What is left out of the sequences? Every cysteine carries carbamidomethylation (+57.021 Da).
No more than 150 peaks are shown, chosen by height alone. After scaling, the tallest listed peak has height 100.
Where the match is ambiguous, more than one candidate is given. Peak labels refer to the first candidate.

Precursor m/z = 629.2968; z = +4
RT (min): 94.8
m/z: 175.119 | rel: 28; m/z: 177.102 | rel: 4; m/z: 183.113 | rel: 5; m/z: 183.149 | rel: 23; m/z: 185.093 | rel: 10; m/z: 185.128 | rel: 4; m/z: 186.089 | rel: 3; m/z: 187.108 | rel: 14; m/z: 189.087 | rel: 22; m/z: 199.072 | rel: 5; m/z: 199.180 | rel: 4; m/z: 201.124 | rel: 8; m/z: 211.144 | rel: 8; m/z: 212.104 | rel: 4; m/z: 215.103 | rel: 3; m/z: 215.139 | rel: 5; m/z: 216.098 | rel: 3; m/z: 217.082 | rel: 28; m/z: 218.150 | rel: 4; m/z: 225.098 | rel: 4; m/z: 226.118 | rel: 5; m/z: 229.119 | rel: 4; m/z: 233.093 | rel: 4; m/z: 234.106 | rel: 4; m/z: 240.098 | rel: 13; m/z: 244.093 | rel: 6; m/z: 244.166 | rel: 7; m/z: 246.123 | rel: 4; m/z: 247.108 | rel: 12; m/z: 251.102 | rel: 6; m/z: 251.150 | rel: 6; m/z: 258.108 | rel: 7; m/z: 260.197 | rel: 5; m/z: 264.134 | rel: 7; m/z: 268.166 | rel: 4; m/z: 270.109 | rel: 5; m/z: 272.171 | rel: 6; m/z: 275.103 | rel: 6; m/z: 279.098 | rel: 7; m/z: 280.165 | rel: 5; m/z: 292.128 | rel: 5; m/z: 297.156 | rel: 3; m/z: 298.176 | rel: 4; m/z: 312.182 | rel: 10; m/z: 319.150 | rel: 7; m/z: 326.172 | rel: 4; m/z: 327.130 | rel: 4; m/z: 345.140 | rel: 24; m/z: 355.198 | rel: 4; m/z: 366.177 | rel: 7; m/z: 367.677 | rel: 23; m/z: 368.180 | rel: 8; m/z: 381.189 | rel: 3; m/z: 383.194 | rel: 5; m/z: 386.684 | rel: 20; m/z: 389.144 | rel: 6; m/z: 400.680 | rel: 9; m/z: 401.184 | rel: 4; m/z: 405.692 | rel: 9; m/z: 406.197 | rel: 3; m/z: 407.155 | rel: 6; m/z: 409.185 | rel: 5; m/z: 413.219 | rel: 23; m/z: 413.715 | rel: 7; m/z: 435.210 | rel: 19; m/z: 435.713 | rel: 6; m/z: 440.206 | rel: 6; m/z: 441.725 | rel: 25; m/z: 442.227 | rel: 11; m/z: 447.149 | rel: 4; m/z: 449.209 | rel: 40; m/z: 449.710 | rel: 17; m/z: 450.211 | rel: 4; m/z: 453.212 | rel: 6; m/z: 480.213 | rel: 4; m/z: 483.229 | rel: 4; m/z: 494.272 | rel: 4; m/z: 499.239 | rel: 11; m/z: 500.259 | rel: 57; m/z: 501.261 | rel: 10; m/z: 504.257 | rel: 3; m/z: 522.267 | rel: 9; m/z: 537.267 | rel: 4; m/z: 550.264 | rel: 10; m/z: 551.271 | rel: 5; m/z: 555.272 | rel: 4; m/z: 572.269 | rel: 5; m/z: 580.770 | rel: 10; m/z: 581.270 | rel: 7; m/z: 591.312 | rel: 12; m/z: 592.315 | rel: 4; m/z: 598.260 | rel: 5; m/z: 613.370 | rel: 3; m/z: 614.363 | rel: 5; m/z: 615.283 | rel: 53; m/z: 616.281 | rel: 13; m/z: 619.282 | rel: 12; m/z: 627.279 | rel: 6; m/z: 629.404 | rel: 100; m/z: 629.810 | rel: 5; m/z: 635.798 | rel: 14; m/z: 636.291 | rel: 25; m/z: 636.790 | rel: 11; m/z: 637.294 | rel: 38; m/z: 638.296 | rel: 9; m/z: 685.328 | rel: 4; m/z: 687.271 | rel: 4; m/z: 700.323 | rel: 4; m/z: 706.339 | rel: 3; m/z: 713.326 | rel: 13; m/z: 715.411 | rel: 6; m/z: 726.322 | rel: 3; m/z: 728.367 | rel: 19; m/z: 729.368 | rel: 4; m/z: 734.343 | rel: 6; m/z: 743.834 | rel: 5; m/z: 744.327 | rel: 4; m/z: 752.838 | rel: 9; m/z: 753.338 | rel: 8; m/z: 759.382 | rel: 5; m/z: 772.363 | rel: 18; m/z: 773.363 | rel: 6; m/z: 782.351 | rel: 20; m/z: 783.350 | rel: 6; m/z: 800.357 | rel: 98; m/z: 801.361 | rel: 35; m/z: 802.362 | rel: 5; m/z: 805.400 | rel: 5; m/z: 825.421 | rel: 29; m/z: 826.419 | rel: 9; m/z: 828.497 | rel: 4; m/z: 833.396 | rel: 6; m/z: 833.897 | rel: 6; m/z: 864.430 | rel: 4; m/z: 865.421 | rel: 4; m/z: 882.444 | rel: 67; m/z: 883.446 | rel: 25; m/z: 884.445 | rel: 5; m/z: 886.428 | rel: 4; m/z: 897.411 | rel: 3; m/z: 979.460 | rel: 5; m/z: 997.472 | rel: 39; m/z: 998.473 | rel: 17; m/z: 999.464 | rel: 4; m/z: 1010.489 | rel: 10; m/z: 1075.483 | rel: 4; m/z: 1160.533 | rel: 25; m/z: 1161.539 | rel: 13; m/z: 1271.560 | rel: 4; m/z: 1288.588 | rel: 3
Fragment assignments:
ion	m/z
y1	175.119
y2	312.182
y3	413.219
y4	500.259
y5	615.283
y6	728.367
y7	825.421
y8	882.444
y8^2	441.725
y9	997.472
y9^2	499.239
y10	1160.533
y10^2	580.770
y11	1288.588
y13^2	752.838
y15^3	572.269
b2	185.093
b4	409.185
b5	522.267
b6	637.294
b6^2	319.150
b7	800.357
b7^2	400.680
b8	897.411
b8^2	449.209
b9	1010.489
y4-NH3	483.229
y5-NH3	598.260
y8-H2O	864.430
y8-NH3	865.421
y9-H2O	979.460
y11-NH3	1271.560
y11-H2O^2	635.798
y11-NH3^2	636.291
y12-H2O^2	700.323
y13-H2O^2	743.834
b5-H2O	504.257
b6-H2O	619.282
b7-H2O	782.351
b8-H2O^2	440.206
a4	381.189
a5	494.272
a7	772.363
internal IS-H2O	183.113
internal PI-CO	183.149
internal ST	189.087
internal SE-H2O	199.072
internal IS	201.124
internal PI	211.144
internal SE	217.082
internal SH	225.098
internal LD	229.119
internal EQ-H2O	240.098
internal DY-CO	251.102
internal HL	251.150
internal EQ	258.108
internal QY-CO	264.134
internal GPL	268.166
internal DGP	270.109
internal DY	279.098
internal PIS-H2O	280.165
internal QY	292.128
internal PIS	298.176
internal PLD	326.172
internal SEQ-H2O	327.130
internal SEQ	345.140
internal HLD	366.177
internal DGPL	383.194
internal QYD	407.155
internal SHLD	453.212
internal PSHLD	550.264
internal PSHLDY	713.326
b7^2 M+1	401.184
y8^2 M+1	442.227
b8^2 M+1	449.710
b8^2 M+2	450.211
y4 M+1	501.261
internal PSHLD M+1	551.271
y10^2 M+1	581.270
y5 M+1	616.281
y11-NH3^2 M+1	636.790
b6 M+1	638.296
y6 M+1	729.368
y13^2 M+1	753.338
a7 M+1	773.363
b7-H2O M+1	783.350
b7 M+1	801.361
b7 M+2	802.362
y7 M+1	826.419
y8 M+1	883.446
y8 M+2	884.445
y9 M+1	998.473
y10 M+1	1161.539
Sequence: SPSHLDYPISEQYDGPLDSTHR (prob. 0.99)
Molecular formula: C109H160N30O39; Calculated mass: 2513.1459 Da; Cleavages seen: 18 of 21; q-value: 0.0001; Protein match: 63 kDa sperm flagellar membrane protein (CELE_ZC247.1, G5EBP5); Species: Caenorhabditis elegans

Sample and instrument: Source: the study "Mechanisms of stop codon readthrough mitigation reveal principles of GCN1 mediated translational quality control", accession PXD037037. Species listed for the study: Caenorhabditis elegans and Homo sapiens. Digestion was done with trypsin. Fragmentation: HCD; instrument: Q Exactive HF.